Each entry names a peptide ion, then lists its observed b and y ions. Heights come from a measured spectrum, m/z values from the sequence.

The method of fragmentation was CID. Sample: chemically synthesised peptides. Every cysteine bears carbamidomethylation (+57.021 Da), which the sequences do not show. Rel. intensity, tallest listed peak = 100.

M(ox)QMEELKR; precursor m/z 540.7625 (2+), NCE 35
-----
175.119;22 = y1
276.101;31 = b2
303.214;13 = y2
403.215;8 = y6^2+
407.142;22 = b3
416.298;23 = y3
453.707;7 = b7^2+
467.245;11 = y7^2+
536.184;1 = b4
545.341;10 = y4
665.227;14 = b5
674.383;56 = y5
778.311;13 = b6
805.424;100 = y6
906.406;11 = b7
933.482;13 = y7
-----

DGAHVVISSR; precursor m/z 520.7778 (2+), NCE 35
-----
173.056;1 = b2
175.119;1 = y1
240.614;1 = b5^2+
244.093;1 = b3
262.151;1 = y2
330.706;1 = y6^2+
346.690;1 = b7^2+
399.235;1 = y7^2+
462.267;24 = y4
463.264;100 = y9^2+
480.220;28 = b5
561.336;73 = y5
579.289;11 = b6
660.404;52 = y6
692.373;7 = b7
779.405;1 = b8
797.463;7 = y7
866.437;1 = b9
868.500;1 = y8
925.521;1 = y9
-----

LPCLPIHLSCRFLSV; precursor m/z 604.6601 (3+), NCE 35
-----
205.118;4 = y2
211.144;5 = b2
311.190;1 = y5^2+
318.202;1 = y3
371.175;11 = b3
391.205;1 = y6^2+
416.231;36 = b7^2+
434.721;1 = y7^2+
465.271;1 = y4
472.773;14 = b8^2+
484.259;5 = b4
491.263;6 = y8^2+
516.289;3 = b9^2+
559.792;10 = y9^2+
581.312;2 = b5
596.304;5 = b10^2+
616.334;1 = y10^2+
621.372;3 = y5
664.861;44 = y11^2+
694.396;12 = b6
721.403;31 = y12^2+
747.889;13 = b12^2+
781.403;7 = y6
801.418;100 = y13^2+
804.431;26 = b13^2+
831.455;6 = b7
849.945;48 = y14^2+
868.435;22 = y7
981.519;17 = y8
1031.571;1 = b9
1118.578;2 = y9
1231.662;1 = y10
1328.714;2 = y11
1441.798;1 = y12
-----

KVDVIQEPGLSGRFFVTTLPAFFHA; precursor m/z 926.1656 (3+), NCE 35
-----
261.129;1 = y4^2+
278.179;1 = b5^2+
296.648;1 = y5^2+
342.208;1 = b6^2+
343.198;2 = b3
345.174;1 = y6^2+
374.182;3 = y3
401.716;1 = y7^2+
406.729;1 = b7^2+
442.266;2 = b4
452.240;1 = y8^2+
455.256;1 = b8^2+
521.251;2 = y4
540.308;1 = b10^2+
552.298;1 = y10^2+
555.350;4 = b5
592.288;1 = y5
612.335;1 = b12^2+
683.409;3 = b6
689.341;21 = y6
690.386;10 = b13^2+
699.366;1 = y12^2+
777.417;1 = y13^2+
802.425;4 = y7
805.928;1 = y14^2+
812.451;12 = b7
837.454;4 = b15^2+
849.444;2 = y15^2+
903.472;3 = y8
905.986;1 = y16^2+
909.504;1 = b8
934.496;2 = y17^2+
937.512;3 = b17^2+
966.525;1 = b9
983.023;24 = y18^2+
1004.520;6 = y9
1044.578;17 = b19^2+
1047.544;17 = y19^2+
1079.609;2 = b10
1093.104;2 = b20^2+
1103.588;18 = y10
1111.573;25 = y20^2+
1128.623;14 = b21^2+
1166.642;1 = b11
1168.115;33 = y21^2+
1202.157;24 = b22^2+
1217.650;18 = y22^2+
1223.663;1 = b12
1250.657;1 = y11
1275.691;100 = b23^2+
1324.697;17 = y24^2+
1379.764;1 = b13
1397.725;1 = y12
1526.833;1 = b14
1553.826;1 = y13
1610.848;1 = y14
1673.901;1 = b15
1697.880;1 = y15
1772.969;1 = b16
1810.964;1 = y16
1867.985;1 = y17
1874.017;1 = b17
1965.038;1 = y18
1975.065;1 = b18
-----

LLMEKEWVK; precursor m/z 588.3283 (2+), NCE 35
-----
227.175;21 = b2
246.181;4 = y2
281.155;2 = y4^2+
345.203;5 = y5^2+
358.216;7 = b3
409.724;1 = y6^2+
432.261;19 = y3
465.741;4 = b7^2+
475.244;100 = y7^2+
487.258;9 = b4
515.276;10 = b8^2+
531.786;28 = y8^2+
561.303;35 = y4
615.353;7 = b5
689.398;30 = y5
744.396;12 = b6
818.441;40 = y6
930.475;13 = b7
949.481;85 = y7
1029.544;26 = b8
1062.565;1 = y8
-----

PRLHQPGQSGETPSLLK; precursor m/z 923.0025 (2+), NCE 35
-----
260.197;1 = y2
367.245;1 = b3
373.281;3 = y3
460.313;2 = y4
466.258;1 = y9^2+
501.267;1 = b9^2+
504.304;16 = b4
530.288;1 = y10^2+
557.366;27 = y5
594.299;3 = b11^2+
607.325;1 = y12^2+
632.363;73 = b5
644.823;9 = b12^2+
658.413;20 = y6
671.354;2 = y13^2+
693.350;3 = b13^2+
729.415;4 = b6
736.866;8 = b14^2+
739.884;2 = y14^2+
786.437;5 = b7
787.456;4 = y7
793.408;48 = b15^2+
844.477;8 = y8
849.950;100 = b16^2+
874.476;6 = y16^2+
914.495;56 = b8
931.509;5 = y9
1001.528;2 = b9
1058.549;3 = b10
1059.568;3 = y10
1116.589;3 = y11
1187.592;41 = b11
1213.642;75 = y12
1288.639;15 = b12
1341.701;4 = y13
1385.692;1 = b13
1472.724;3 = b14
1478.760;3 = y14
1585.808;7 = b15
1591.844;5 = y15
1698.892;4 = b16
1747.945;1 = y16
-----

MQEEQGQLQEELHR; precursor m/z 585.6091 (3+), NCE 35
-----
175.119;1 = y1
213.135;1 = y3^2+
260.106;7 = b2
277.656;1 = y4^2+
312.178;1 = y2
342.177;1 = y5^2+
389.149;3 = b3
406.206;1 = y6^2+
425.262;2 = y3
462.749;2 = y7^2+
518.192;4 = b4
526.778;1 = y8^2+
554.305;2 = y4
555.289;5 = y9^2+
619.318;6 = y10^2+
646.250;1 = b5
683.839;13 = y11^2+
703.272;1 = b6
748.360;100 = y12^2+
790.854;1 = b13^2+
811.406;3 = y6
812.390;21 = y13^2+
831.330;2 = b7
924.490;2 = y7
944.414;1 = b8
1052.548;1 = y8
1072.473;1 = b9
1109.570;1 = y9
1201.515;1 = b10
1237.628;1 = y10
1330.558;1 = b11
1366.671;1 = y11
1443.642;1 = b12
-----